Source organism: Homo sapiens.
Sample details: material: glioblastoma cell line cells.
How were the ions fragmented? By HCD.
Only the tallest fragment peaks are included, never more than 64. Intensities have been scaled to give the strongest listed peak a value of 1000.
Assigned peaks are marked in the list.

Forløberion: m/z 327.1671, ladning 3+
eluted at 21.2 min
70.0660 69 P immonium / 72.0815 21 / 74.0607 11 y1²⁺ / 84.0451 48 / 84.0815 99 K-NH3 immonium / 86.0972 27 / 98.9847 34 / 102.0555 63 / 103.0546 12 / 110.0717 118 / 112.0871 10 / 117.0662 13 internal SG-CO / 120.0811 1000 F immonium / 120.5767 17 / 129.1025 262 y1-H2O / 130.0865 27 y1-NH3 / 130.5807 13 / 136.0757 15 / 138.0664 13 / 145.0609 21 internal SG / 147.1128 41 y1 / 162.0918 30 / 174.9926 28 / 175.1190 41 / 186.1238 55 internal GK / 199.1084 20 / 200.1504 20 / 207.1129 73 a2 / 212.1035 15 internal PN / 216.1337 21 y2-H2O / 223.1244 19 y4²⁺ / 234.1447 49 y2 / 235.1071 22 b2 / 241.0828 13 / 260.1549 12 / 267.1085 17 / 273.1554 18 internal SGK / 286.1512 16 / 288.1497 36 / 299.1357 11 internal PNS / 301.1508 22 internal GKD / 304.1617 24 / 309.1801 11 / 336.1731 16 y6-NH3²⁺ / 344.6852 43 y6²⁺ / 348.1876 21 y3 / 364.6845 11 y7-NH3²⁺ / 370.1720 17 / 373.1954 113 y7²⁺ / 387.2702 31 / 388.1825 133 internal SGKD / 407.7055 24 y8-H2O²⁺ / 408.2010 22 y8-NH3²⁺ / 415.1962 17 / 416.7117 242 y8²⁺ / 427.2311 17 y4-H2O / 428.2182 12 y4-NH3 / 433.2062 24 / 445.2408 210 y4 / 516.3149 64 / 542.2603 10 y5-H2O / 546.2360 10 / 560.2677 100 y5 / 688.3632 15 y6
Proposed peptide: FSGKDPNSK
Posterior probability: 0.99
Mods: none
Molecular formula: C42H66N12O15
Calculated monoisotopic mass: 978.4771 Da
Error: +2.5 ppm
Explained intensity: 77%
Backbone bonds with an ion: 8 of 8
Source protein: DNA-dependent protein kinase catalytic subunit (PRKDC, P78527)
Precursor neutral mass: 978.479 Da
Residues the ladder does not order: none